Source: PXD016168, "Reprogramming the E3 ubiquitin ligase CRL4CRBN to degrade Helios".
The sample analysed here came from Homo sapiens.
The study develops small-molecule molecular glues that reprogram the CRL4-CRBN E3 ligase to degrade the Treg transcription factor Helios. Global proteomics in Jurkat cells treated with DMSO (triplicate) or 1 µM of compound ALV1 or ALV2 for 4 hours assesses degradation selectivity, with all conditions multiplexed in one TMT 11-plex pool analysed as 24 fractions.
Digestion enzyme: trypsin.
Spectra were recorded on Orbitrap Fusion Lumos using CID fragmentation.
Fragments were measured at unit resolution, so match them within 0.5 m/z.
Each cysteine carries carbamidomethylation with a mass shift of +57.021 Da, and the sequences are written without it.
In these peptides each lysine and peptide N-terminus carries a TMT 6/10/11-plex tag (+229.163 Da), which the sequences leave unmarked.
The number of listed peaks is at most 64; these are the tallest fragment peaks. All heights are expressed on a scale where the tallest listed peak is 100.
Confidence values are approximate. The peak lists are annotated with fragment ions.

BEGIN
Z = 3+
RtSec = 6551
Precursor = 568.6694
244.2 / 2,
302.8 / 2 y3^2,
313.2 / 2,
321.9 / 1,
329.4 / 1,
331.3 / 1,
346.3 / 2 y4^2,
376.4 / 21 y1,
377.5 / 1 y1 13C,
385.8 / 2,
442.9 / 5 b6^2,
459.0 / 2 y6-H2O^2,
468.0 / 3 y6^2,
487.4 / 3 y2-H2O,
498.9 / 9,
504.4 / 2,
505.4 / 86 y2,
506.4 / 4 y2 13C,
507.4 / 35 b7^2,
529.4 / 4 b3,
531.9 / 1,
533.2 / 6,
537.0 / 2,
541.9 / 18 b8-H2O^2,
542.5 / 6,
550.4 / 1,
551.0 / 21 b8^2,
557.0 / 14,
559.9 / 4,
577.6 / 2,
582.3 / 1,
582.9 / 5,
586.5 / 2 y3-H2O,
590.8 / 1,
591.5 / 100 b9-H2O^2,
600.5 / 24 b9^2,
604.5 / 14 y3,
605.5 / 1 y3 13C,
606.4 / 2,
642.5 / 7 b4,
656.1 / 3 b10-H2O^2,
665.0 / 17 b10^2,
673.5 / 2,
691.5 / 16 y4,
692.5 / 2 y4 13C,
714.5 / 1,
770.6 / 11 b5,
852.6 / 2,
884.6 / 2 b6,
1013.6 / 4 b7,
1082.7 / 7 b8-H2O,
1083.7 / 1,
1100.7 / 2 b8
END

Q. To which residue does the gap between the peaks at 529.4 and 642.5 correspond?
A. Observed difference: 113.1. Matching residue: leucine or isoleucine (L/I). Residue mass: 113.1.

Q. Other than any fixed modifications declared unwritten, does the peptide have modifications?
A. Negative.

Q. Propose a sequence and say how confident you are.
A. VSLLQNESVEK
Match probability: 99%